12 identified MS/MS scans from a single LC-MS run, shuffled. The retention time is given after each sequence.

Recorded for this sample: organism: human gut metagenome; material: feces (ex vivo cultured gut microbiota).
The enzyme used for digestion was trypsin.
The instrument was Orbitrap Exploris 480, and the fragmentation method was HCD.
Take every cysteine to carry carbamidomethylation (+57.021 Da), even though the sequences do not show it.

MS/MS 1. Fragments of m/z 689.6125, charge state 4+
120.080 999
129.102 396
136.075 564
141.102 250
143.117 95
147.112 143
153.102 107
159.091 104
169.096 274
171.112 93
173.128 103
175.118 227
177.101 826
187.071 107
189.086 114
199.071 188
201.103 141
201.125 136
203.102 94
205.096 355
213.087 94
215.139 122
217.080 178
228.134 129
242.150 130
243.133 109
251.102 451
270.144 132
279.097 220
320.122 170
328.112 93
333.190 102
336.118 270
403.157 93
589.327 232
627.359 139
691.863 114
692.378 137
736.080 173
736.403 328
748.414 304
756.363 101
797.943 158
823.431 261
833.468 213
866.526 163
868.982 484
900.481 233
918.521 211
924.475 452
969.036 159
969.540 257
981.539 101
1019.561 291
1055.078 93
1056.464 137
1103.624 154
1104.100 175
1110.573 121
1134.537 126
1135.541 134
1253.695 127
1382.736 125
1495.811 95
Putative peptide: GFDTEPATTVAAVLESGKDHQIVTLR (prob. 99%)
Assignments:
mz,ion
175.118,y1 +R
866.526,y7
981.539,y8 +D
1253.695,y11 +SGK
627.359,y11++
1382.736,y12 +E
691.863,y12++
1495.811,y13 +L
748.414,y13++
797.943,y14++ +V
833.468,y15++ +A
868.982,y16++ +A
918.521,y17++ +V
969.036,y18++ +T
1019.561,y19++ +T
1055.078,y20++ +A
1103.624,y21++ +P
736.080,y21+++
205.096,b2 +GF
320.122,b3 +D
823.431,b24+++
403.157,b4-H2O
177.101,a2
141.102,internal-PA-CO
143.117,internal-VA-CO
169.096,internal-PA
171.112,internal-VA
173.128,internal-TV-CO
189.086,internal-DT-CO
199.071,internal-DT-H2O
201.125,internal-TV
203.102,internal-TT
215.139,internal-TL
217.080,internal-DT
242.150,internal-QI
243.133,internal-LE
270.144,internal-PAT
120.080,F immonium
969.540,y18++ isotope
Further peaks fit a co-eluting peptide: DYGVGSDVYSVTSFTELAR (3+), giving b2 279.097, b3 336.118, y5 589.327, y8 924.475, y10 1110.573
Elution time: 49.0 minutes

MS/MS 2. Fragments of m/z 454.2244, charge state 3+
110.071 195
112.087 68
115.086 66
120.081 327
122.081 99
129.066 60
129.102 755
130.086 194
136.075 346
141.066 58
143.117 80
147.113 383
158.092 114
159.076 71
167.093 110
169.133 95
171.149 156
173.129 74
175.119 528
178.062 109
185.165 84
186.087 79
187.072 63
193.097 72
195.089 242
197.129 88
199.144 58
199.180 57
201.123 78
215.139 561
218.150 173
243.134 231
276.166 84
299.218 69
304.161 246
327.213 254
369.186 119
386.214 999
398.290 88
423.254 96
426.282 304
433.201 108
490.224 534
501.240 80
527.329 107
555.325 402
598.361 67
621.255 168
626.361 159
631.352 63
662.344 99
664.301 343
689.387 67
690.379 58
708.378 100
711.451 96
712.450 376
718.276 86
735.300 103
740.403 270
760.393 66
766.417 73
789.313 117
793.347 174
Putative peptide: RAVVEANMGEER (prob. 99%)
Assignments:
mz,ion
175.119,y1 +R
304.161,y2 +E
433.201,y3 +E
490.224,y4 +G
621.255,y5 +M
735.300,y6 +N
327.213,b3 +RAV
426.282,b4 +V
555.325,b5 +E
626.361,b6 +A
740.403,b7 +N
158.092,y1-NH3
718.276,y6-NH3
789.313,y7-NH3
299.218,a3
527.329,a5
598.361,a6
112.087,R-NH3 immonium
Elution time: 14.8 minutes

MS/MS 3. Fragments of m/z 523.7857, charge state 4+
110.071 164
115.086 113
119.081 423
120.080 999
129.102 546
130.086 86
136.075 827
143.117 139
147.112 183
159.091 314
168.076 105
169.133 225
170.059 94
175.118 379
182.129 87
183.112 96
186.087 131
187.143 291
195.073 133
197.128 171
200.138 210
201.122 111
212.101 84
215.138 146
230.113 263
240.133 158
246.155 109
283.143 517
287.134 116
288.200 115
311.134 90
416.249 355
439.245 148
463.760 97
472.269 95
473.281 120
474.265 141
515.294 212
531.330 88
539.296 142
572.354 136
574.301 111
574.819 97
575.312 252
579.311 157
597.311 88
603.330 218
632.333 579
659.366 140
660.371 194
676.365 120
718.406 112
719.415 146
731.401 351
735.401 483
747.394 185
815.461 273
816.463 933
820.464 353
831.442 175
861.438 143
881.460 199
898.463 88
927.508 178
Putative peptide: QGVPCLRPEKPVVGTGIER (prob. 99%)
Assignments:
mz,ion
175.118,y1 +R
474.265,y4 +GIE
575.312,y5 +T
632.333,y6 +G
731.401,y7 +V
719.415,y13++
603.330,y16+++ +PCL
186.087,b2 +QG
287.134,y2-NH3
168.076,b2-H2O
574.301,b10-H2O++
Elution time: 26.2 minutes

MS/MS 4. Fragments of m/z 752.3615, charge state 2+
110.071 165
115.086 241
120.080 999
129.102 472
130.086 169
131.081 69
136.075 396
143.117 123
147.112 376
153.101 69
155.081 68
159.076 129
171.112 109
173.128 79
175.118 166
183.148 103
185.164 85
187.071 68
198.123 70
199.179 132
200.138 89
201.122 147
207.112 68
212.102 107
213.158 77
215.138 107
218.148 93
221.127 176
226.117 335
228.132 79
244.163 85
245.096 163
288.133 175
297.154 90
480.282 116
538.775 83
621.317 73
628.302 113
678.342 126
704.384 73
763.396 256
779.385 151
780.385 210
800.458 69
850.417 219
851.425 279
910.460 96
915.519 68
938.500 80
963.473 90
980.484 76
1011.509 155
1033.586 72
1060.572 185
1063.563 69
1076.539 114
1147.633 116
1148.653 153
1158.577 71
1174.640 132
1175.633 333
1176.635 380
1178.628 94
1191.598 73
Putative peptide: TFPM[Oxidation]TFPADYGIK (prob. 99%)
Assignments:
mz,ion
147.112,y1 +K
480.282,y4 +YGI
763.396,y7 +PAD
910.460,y8 +F
1011.509,y9 +T
628.302,y11++ +PM[Oxidation]
129.102,y1-H2O
130.086,y1-NH3
1191.598,y11-CH4SO
221.127,a2
120.080,F immonium
136.075,Y immonium
Elution time: 39.4 minutes

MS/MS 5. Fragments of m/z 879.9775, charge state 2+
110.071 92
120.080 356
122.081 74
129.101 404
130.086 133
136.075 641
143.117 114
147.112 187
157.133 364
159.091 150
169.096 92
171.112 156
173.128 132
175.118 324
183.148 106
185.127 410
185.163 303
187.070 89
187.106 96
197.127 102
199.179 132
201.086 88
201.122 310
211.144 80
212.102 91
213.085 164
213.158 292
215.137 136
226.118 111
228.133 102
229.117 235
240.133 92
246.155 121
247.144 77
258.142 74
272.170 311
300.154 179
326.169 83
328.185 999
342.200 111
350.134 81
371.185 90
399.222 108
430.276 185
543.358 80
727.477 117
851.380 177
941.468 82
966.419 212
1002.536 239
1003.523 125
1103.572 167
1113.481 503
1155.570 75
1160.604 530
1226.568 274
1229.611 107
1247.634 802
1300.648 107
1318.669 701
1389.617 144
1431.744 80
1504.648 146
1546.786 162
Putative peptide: VLDIASGTCDLAIALAR (prob. 99%)
Assignments:
mz,ion
175.118,y1 +R
246.155,y2 +A
430.276,y4 +AL
543.358,y5 +I
727.477,y7 +LA
1002.536,y9 +CD
1103.572,y10 +T
1160.604,y11 +G
1247.634,y12 +S
1318.669,y13 +A
1431.744,y14 +I
1546.786,y15 +D
213.158,b2 +VL
328.185,b3 +D
1300.648,y13-H2O
185.163,a2
300.154,internal-DIA
342.200,internal-LDI
Further peaks fit a co-eluting peptide: ALADYLFDDESLMTR (2+), giving b2 185.127, y8 966.419, y9 1113.481, y10 1226.568, y12 1504.648
Elution time: 51.3 minutes

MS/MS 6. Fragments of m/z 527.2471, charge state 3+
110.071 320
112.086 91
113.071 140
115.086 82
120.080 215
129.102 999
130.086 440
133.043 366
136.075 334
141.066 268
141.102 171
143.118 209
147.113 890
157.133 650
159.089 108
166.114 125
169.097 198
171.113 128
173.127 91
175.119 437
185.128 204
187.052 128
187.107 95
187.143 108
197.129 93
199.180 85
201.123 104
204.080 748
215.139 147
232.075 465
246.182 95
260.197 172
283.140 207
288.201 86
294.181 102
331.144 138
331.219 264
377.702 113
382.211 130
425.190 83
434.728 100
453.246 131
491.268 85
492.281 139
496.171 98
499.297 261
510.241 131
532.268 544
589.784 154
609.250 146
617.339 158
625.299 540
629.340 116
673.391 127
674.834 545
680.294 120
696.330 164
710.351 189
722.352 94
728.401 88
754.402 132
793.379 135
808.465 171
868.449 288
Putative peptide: CAVADSCAVSIDRR (prob. 99%)
Assignments:
mz,ion
175.119,y1 +R
331.219,y2 +R
166.114,y2++
532.268,y9++
589.784,y10++ +D
625.299,y11++ +A
674.834,y12++ +V
710.351,y13++ +A
232.075,b2 +CA
331.144,b3 +V
629.340,y5-NH3
728.401,y6-NH3
133.043,a1
204.080,a2
112.086,R-NH3 immonium
Elution time: 19.2 minutes

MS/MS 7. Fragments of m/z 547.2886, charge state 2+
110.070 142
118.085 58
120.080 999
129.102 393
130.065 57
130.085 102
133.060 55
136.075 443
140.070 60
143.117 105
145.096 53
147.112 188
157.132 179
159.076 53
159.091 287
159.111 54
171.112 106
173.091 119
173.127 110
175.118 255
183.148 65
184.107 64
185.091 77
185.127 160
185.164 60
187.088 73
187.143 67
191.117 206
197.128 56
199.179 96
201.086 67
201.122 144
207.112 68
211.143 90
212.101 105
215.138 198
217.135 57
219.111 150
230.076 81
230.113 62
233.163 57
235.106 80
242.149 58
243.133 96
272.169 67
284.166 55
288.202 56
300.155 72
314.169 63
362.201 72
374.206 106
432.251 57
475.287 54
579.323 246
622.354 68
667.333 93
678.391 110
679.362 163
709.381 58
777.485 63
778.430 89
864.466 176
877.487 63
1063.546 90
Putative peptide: QTWVFSGLR (prob. 90%)
Assignments:
mz,ion
175.118,y1 +R
288.202,y2 +L
432.251,y4 +SG
579.323,y5 +F
678.391,y6 +V
864.466,y7 +W
230.113,b2 +QT
212.101,b2-H2O
120.080,F immonium
159.091,W immonium
Elution time: 40.8 minutes

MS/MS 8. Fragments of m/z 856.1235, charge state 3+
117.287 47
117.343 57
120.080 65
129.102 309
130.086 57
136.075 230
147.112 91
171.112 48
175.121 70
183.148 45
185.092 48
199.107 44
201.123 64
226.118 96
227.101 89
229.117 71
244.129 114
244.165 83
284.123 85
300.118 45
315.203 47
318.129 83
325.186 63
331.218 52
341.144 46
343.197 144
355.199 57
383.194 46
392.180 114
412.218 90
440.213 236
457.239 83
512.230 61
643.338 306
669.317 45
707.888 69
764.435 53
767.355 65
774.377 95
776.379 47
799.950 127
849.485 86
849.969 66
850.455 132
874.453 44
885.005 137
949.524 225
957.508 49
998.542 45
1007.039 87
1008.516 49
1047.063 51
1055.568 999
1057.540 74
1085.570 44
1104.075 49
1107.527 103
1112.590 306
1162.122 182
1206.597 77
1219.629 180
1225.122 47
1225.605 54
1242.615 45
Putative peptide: KDVNPDEAVAIGAAIQGSVLTGERR (prob. 99%)
Assignments:
mz,ion
175.121,y1 +R
331.218,y2 +R
707.888,y14++
764.435,y15++ +I
799.950,y16++ +A
849.485,y17++ +V
885.005,y18++ +A
949.524,y19++ +E
1007.039,y20++ +D
1055.568,y21++ +P
1112.590,y22++ +N
1162.122,y23++ +V
1219.629,y24++ +D
244.129,b2 +KD
343.197,b3 +V
457.239,b4 +N
669.317,b6 +PD
957.508,y9-NH3
1085.570,y10-NH3
1047.063,y21-NH3++
1104.075,y22-NH3++
226.118,b2-H2O
227.101,b2-NH3
325.186,b3-H2O
440.213,b4-NH3
315.203,a3
850.455,prec-NH3+++
171.112,internal-AV
Elution time: 45.1 minutes

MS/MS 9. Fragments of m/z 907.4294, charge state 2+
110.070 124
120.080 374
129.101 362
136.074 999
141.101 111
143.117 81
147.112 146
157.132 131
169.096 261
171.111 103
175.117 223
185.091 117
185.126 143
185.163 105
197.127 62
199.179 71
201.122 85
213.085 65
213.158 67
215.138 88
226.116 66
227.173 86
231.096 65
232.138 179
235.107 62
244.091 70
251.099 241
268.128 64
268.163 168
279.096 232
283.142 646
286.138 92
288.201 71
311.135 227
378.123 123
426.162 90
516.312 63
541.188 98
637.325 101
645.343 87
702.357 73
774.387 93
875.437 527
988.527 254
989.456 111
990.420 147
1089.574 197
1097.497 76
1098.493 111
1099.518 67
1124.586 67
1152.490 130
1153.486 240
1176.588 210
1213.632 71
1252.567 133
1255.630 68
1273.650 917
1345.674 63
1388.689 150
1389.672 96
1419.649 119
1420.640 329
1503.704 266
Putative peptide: YFDDPSTITEEEVLR (prob. 99%)
Assignments:
mz,ion
175.117,y1 +R
288.201,y2 +L
516.312,y4 +EV
645.343,y5 +E
774.387,y6 +E
875.437,y7 +T
988.527,y8 +I
1089.574,y9 +T
1176.588,y10 +S
1273.650,y11 +P
637.325,y11++
1388.689,y12 +D
1503.704,y13 +D
311.135,b2 +YF
426.162,b3 +D
541.188,b4 +D
1255.630,y11-H2O
283.142,a2
185.091,internal-PS
185.163,internal-VL-CO
197.127,internal-TI-H2O
213.085,internal-DP
213.158,internal-VL
215.138,internal-TI
231.096,internal-TE
268.128,internal-PST-H2O
286.138,internal-PST
120.080,F immonium
136.074,Y immonium
Elution time: 39.6 minutes

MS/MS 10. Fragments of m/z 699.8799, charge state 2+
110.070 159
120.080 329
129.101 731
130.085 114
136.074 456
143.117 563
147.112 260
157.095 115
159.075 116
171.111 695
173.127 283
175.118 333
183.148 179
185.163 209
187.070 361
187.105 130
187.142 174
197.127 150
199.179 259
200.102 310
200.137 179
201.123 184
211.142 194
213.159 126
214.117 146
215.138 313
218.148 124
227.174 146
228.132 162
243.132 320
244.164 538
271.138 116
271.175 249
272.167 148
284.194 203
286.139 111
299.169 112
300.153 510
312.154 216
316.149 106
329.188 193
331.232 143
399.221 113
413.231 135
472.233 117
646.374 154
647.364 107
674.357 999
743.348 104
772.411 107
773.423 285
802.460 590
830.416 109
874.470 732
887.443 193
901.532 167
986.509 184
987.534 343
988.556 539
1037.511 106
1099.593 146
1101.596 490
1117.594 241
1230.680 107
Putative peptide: GEIIVDGISVGDPK (prob. 99%)
Assignments:
mz,ion
147.112,y1 +K
244.164,y2 +P
772.411,y8
887.443,y9 +D
986.509,y10 +V
1099.593,y11 +I
187.070,b2 +GE
300.153,b3 +I
129.101,y1-H2O
130.085,y1-NH3
159.075,a2
Elution time: 37.5 minutes

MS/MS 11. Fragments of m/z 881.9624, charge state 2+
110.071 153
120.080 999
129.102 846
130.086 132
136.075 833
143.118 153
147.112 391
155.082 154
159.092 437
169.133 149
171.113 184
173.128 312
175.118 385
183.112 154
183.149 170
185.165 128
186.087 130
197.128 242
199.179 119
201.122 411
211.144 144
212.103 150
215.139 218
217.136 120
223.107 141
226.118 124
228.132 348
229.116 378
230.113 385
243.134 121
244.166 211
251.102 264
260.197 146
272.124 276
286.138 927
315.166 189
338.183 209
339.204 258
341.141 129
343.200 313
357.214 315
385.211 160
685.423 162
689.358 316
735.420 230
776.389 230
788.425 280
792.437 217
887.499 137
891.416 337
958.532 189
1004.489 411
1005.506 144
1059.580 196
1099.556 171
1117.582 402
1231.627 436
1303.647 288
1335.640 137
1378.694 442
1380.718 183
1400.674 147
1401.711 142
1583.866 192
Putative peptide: IDGVFGDTAVVNEWLK (prob. 90%)
Assignments:
mz,ion
147.112,y1 +K
260.197,y2 +L
689.358,y5 +NEW
788.425,y6 +V
887.499,y7 +V
958.532,y8 +A
1059.580,y9 +T
1231.627,y11 +GD
1378.694,y12 +F
229.116,b2 +ID
286.138,b3 +G
385.211,b4 +V
129.102,y1-H2O
130.086,y1-NH3
201.122,a2
357.214,a4
272.124,internal-DGV
120.080,F immonium
159.092,W immonium
Elution time: 53.1 minutes

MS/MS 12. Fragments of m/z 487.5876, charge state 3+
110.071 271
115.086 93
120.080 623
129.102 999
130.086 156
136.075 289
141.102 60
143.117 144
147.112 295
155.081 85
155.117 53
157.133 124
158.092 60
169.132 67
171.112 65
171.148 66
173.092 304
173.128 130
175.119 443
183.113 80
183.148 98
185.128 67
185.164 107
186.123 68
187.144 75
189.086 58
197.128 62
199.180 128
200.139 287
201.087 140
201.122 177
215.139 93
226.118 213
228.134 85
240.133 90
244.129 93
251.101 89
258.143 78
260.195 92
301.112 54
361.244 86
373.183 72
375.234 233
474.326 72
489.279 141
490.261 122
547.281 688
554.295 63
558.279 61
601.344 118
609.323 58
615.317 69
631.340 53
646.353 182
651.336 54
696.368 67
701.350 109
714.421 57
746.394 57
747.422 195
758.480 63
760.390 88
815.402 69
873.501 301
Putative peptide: AEKPQFNVGDTVR (prob. 99%)
Assignments:
mz,ion
175.119,y1 +R
375.234,y3 +TV
490.261,y4 +D
547.281,y5 +G
646.353,y6 +V
760.390,y7 +N
201.087,b2 +AE
554.295,b5 +KPQ
815.402,b7 +FN
158.092,y1-NH3
558.279,y10-NH3++
173.092,a2
120.080,F immonium
Elution time: 22.5 minutes